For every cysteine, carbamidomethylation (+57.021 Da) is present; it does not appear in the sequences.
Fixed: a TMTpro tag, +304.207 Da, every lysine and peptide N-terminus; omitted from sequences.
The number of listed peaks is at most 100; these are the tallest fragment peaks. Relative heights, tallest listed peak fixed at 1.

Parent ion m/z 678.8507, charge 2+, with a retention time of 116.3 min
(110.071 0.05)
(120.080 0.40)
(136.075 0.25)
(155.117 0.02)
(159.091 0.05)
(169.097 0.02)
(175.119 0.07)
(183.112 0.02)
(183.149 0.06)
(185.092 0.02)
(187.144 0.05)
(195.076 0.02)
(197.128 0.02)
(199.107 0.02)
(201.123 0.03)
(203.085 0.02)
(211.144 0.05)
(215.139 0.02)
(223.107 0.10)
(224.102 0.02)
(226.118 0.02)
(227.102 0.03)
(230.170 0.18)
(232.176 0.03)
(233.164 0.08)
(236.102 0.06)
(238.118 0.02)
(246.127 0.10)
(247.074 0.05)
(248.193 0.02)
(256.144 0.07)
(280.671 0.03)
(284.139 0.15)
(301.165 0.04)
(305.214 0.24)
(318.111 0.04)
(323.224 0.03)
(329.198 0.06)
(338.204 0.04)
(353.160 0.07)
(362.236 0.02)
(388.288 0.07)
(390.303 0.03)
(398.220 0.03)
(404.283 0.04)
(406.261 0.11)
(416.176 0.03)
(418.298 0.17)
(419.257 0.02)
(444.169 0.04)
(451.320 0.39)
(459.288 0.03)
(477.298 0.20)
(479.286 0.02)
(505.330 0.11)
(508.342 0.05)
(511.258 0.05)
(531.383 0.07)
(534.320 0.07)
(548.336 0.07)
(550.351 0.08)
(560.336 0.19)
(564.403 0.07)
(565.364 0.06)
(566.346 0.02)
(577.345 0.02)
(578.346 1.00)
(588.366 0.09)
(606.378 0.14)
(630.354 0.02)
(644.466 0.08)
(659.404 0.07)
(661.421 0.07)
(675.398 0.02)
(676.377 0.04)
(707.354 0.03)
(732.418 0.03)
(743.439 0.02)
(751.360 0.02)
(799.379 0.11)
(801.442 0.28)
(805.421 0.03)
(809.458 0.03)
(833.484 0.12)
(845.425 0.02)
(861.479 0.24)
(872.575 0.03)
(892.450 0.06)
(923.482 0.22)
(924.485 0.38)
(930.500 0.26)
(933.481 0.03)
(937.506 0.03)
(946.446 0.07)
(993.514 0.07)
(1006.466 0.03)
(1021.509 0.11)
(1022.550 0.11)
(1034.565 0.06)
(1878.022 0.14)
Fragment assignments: 223.107 -> y2 | 406.261 -> b1 | 477.298 -> b2 | 578.346 -> b3 | 675.398 -> b4 | 861.479 -> b5 | 1021.509 -> b6 | 459.288 -> b2-H2O | 560.336 -> b3-H2O | 550.351 -> a3 | 833.484 -> a5 | 993.514 -> a6 | 444.169 -> int(PWC) | 120.080 -> immonium F | 159.091 -> immonium W | 305.214 -> whole tag
Assignment: TATPWCIFG
P(correct): 0.99
PTMs: only the fixed ones | Calculated mass: 1355.6868 Da | Precursor error: -0.0 ppm | Intensity explained: 34% | Bond coverage: 7 of 8 | Protein match: Beta-1,4-galactosyltransferase 7 (B4galt7, Q8R087) | Location: 319-327 | Species: Mus musculus

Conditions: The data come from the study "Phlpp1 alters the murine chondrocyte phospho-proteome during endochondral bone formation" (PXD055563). The sample derives from Mus musculus. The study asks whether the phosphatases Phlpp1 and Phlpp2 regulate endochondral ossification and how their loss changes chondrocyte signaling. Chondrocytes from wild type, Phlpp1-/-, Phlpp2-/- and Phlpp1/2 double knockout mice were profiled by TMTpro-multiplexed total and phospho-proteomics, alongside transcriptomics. Conditions of this sample: material: chondrocytes; extract: total protein (unenriched); fraction: 04. Digestion of the proteins employed trypsin. Which instrument? Orbitrap Fusion Lumos.